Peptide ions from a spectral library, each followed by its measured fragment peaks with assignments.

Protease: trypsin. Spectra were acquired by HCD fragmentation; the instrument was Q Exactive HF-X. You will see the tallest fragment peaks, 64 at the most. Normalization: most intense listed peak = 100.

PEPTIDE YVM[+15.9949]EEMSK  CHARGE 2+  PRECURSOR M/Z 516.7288
102.057=7.0 = E immonium / 110.073=52.1 / 113.073=10.4 / 120.083=46.4 / 129.104=100.0 = y1-H2O / 130.088=16.4 = y1-NH3 / 136.078=79.9 = Y immonium / 147.115=28.1 = y1
161.077=7.1 / 175.121=30.8 / 219.152=46.7 / 232.143=22.3 / 234.148=10.7 = y2 / 235.147=68.0 = a2 / 240.137=29.3 / 247.147=11.2
250.122=12.2 / 263.142=12.4 = b2 / 267.119=36.7 / 272.140=8.2 / 276.170=45.0 / 289.166=10.9 / 315.207=26.9 / 340.134=7.9
361.188=26.7 / 365.188=6.4 = y3 / 378.199=26.9 / 378.691=25.8 / 397.170=6.3 / 406.133=6.6 = M[+15.9949]EE internal / 415.178=8.9 / 416.226=8.9
418.235=8.5 / 423.175=21.6 / 435.198=7.1 = y7^2 / 445.284=7.3 / 459.735=6.7 / 460.261=20.4 / 465.219=6.3 / 494.237=7.0 = y4
494.753=6.6 / 507.298=20.4 / 508.730=8.4 / 519.260=10.2 / 520.245=6.6 / 554.216=9.3 / 558.294=6.5 / 560.315=10.6
591.299=28.7 / 618.328=18.3 / 619.312=15.0 / 623.276=8.5 = y5 / 661.362=17.4 / 673.323=10.7 / 706.319=19.1 = y6-CH4SO / 756.374=9.0
770.316=45.8 = y6 / 774.443=27.9 / 787.367=52.4 / 790.417=24.6 / 805.385=6.6 = y7-CH4SO / 869.386=10.2 = y7 / 903.493=8.5 / 934.439=21.0
ID confidence: 0.99

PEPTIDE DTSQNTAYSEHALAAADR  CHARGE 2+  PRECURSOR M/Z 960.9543
106.769=14.2 / 106.824=11.8 / 175.121=54.1 = y1 / 178.055=7.3 / 189.089=9.2 = a2 / 210.028=11.1 / 216.101=21.9 = SQ internal / 217.084=22.9 = b2
218.163=7.2 / 286.108=12.0 = b3-H2O / 290.150=13.6 = y2 / 300.954=8.3 / 330.145=8.4 = SQN internal / 361.185=30.9 = y3 / 396.157=7.8 / 414.167=14.6 = b4-H2O
431.195=8.2 = TSQN internal / 432.229=48.5 = y4 / 503.264=59.5 = y5 / 546.225=10.2 = b5 / 616.349=43.6 = y6 / 629.261=13.3 = b6-H2O / 630.254=11.5 = b6-NH3 / 633.319=14.6
637.823=7.3 = y12^2 / 647.269=23.4 = b6 / 648.261=7.2 / 682.289=7.3 / 683.277=9.8 / 687.387=47.3 = y7 / 688.349=17.1 = y13^2 / 700.289=19.6 = b7-H2O
718.312=16.1 = b7 / 745.366=28.8 = y14^2 / 800.884=19.0 = y15-NH3^2 / 809.397=15.4 = y15^2 / 818.386=11.1 / 824.448=56.1 = y8 / 829.434=8.3 / 843.916=7.8 = y16-H2O^2
844.399=8.9 = y16-NH3^2 / 852.910=44.4 = y16^2 / 864.353=10.2 = b8-NH3 / 881.376=11.3 = b8 / 903.434=24.9 = y17^2 / 942.948=9.0 / 943.433=20.5 / 951.948=45.7 = parent-H2O^2
952.440=86.9 = parent-NH3^2 / 953.484=32.2 = y9 / 954.501=10.6 / 1040.524=100.0 = y10 / 1097.659=14.9 / 1098.647=10.6 / 1203.591=86.7 = y11 / 1234.504=14.3 = b11
1274.626=61.8 = y12 / 1305.545=19.2 = b12 / 1375.682=32.0 = y13 / 1376.668=16.9 / 1418.623=16.5 = b13 / 1489.707=36.9 = y14 / 1560.698=8.0 = b15 / 1746.768=8.2 = b17
ID confidence: 0.99

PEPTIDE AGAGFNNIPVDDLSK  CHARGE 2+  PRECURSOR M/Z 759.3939
120.082=8.5 = F immonium / 129.068=3.9 = b2 / 129.104=5.5 = y1-H2O / 130.088=2.7 = y1-NH3 / 147.115=8.6 = y1 / 155.083=3.5 / 186.089=2.4 = GAG internal / 199.183=3.4
200.106=2.6 = b3 / 213.163=2.6 / 216.101=5.9 / 229.097=2.9 = NN internal / 229.131=2.3 = a4 / 231.119=2.6 / 234.148=9.1 = y2 / 257.128=7.1 = b4
260.200=7.8 / 272.175=41.5 / 302.154=4.0 / 309.184=10.2 / 323.175=2.5 / 347.233=5.1 = y3 / 359.176=3.9 / 361.248=5.4
376.204=11.7 = a5 / 399.175=7.3 / 404.197=5.5 = b5 / 427.187=6.9 = PVDD internal / 456.193=3.1 / 462.261=7.5 = y4 / 472.232=2.3 / 473.219=3.2
482.213=24.7 / 500.222=17.6 / 518.246=2.3 = b6 / 540.272=5.7 = PVDDL internal / 546.269=3.1 / 577.290=7.6 = y5 / 587.262=3.1 / 595.300=5.7
597.248=2.6 / 598.231=3.4 / 615.260=11.1 = b7-NH3 / 627.307=4.1 = PVDDLS internal / 632.281=3.5 = b7 / 657.309=2.5 / 676.362=2.7 = y6 / 683.328=2.5
700.349=5.1 / 711.319=2.5 / 716.450=5.5 / 717.358=2.7 / 727.355=2.9 = b8-H2O / 728.348=7.9 = b8-NH3 / 741.406=5.7 / 742.428=8.3
745.373=9.7 = b8 / 755.403=5.0 = y7-H2O / 773.413=100.0 = y7 / 886.497=11.5 = y8 / 960.547=2.8 / 1000.544=7.7 = y9 / 1097.565=2.5 = y10-NH3 / 1114.587=11.7 = y10
ID confidence: 0.99

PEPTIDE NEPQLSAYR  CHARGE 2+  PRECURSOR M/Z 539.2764
102.057=11.1 = E immonium / 115.088=5.3 / 129.068=2.4 / 153.068=1.1 / 157.063=5.4 / 171.078=5.1 / 175.121=6.6 = y1 / 181.063=6.4
185.058=7.3 / 198.090=2.5 / 198.126=6.4 = PQ-CO internal / 199.074=14.8 / 209.095=1.8 / 216.076=1.5 / 216.101=42.7 = a2 / 218.018=1.4
218.040=1.1 / 226.085=17.7 = b2-H2O / 226.122=29.5 = PQ internal / 230.117=3.6 / 244.096=17.7 = b2 / 300.942=3.4 / 321.161=1.1 = y2-NH3 / 337.154=4.4
338.186=3.3 = y2 / 339.207=7.3 = PQL internal / 341.150=2.5 = b3 / 360.199=3.7 = y6-H2O^2 / 369.207=1.6 = y6^2 / 374.720=1.5 / 409.220=18.4 = y3 / 417.678=1.3
417.732=73.3 = y7^2 / 418.075=1.3 / 418.133=1.1 / 426.243=1.2 = PQLS internal / 452.186=1.4 = b4-NH3 / 496.257=29.9 = y4 / 521.266=3.6 / 592.322=1.0 = y5-NH3
609.343=45.7 = y5 / 609.457=1.6 / 664.353=4.5 / 720.379=5.4 = y6-NH3 / 737.403=21.2 = y6 / 816.437=1.3 / 817.437=3.1 = y7-NH3 / 819.505=1.5
834.457=100.0 = y7 / 847.505=1.1 / 945.487=1.2 = y8-H2O / 973.487=10.6
ID confidence: 0.99

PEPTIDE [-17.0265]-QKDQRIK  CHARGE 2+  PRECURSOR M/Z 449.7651
101.072=2.3 = Q immonium / 110.073=2.9 / 115.088=2.7 / 127.052=1.9 / 129.104=20.2 = y1-H2O / 130.088=3.8 = y1-NH3 / 136.077=3.1 / 141.104=77.3
147.115=7.9 = y1 / 157.135=2.6 / 158.094=1.9 / 159.078=1.5 / 169.099=70.7 / 175.122=6.3 / 199.183=2.8 / 216.963=2.0
240.137=16.5 = b2 / 244.096=1.5 / 276.171=8.4 / 300.915=1.9 / 303.219=4.1 / 310.180=4.0 / 355.165=14.5 = b3 / 365.718=12.3
376.712=5.7 = b6^2 / 385.716=26.7 / 387.204=5.8 / 400.237=3.1 / 401.238=22.6 / 404.230=2.4 / 416.261=2.6 / 416.305=4.0 = y3
440.760=7.9 = parent-H2O^2 / 441.256=9.5 = parent-NH3^2 / 444.226=4.0 / 456.224=2.4 / 456.726=3.2 / 461.254=2.1 / 464.738=7.3 / 465.238=7.9
470.227=1.5 / 478.737=4.0 / 479.237=4.5 / 483.222=1.6 = b4 / 521.248=2.4 / 526.352=1.6 = y4-H2O / 527.338=2.8 = y4-NH3 / 531.294=4.0
544.363=31.4 = y4 / 584.322=2.2 / 602.335=14.2 / 655.356=2.5 / 659.392=26.9 = y5 / 673.372=15.4 / 712.427=2.9 / 713.421=4.6
730.430=100.0 / 752.415=3.0 = b6 / 770.428=5.9 / 783.453=2.4 / 784.450=4.3 / 801.468=91.2 / 811.447=1.8 / 913.393=1.9
ID confidence: 0.95

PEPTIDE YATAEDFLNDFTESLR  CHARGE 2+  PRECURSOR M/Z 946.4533
120.082=36.0 = F immonium / 133.088=18.3 / 136.077=55.2 = Y immonium / 145.099=13.0 = AT-CO internal / 147.114=12.0 / 171.152=19.9 / 173.094=35.1 = AT internal / 175.121=21.9 = y1
183.151=10.5 / 199.147=37.3 / 201.089=9.9 = AE internal / 201.126=16.4 = SL internal / 207.115=35.9 = a2 / 229.121=10.5 / 235.111=56.9 = b2 / 258.148=11.9
276.159=11.2 / 286.143=19.7 / 300.919=13.3 / 302.137=11.0 = TAE internal / 316.119=10.8 = AED internal / 318.149=35.5 = b3-H2O / 327.207=11.3 / 329.186=17.6
336.159=43.5 = b3 / 371.236=11.5 / 373.177=12.9 = ATAE internal / 375.244=25.5 = y3 / 382.214=13.4 / 389.187=26.4 = b4-H2O / 390.203=33.2 / 417.168=22.2 = TAED internal
470.304=19.4 / 484.316=10.0 / 497.242=19.2 / 499.295=13.7 / 504.284=16.2 = y4 / 536.243=9.8 = b5 / 537.273=37.0 / 583.393=17.3
598.286=10.8 / 605.333=27.1 = y5 / 612.383=10.5 / 640.407=10.4 / 651.268=9.8 = b6 / 707.382=38.8 / 711.450=29.8 / 752.406=36.8 = y6
810.372=14.7 / 810.519=20.5 / 822.407=82.9 / 867.429=34.0 = y7 / 885.483=14.6 / 911.600=11.8 / 935.494=59.9 / 955.471=14.1
981.476=100.0 = y8 / 1082.564=23.7 / 1094.562=64.5 = y9 / 1183.617=22.3 / 1241.632=42.2 = y10 / 1356.660=51.2 = y11 / 1485.702=33.6 = y12 / 1556.745=21.3 = y13
ID confidence: 0.99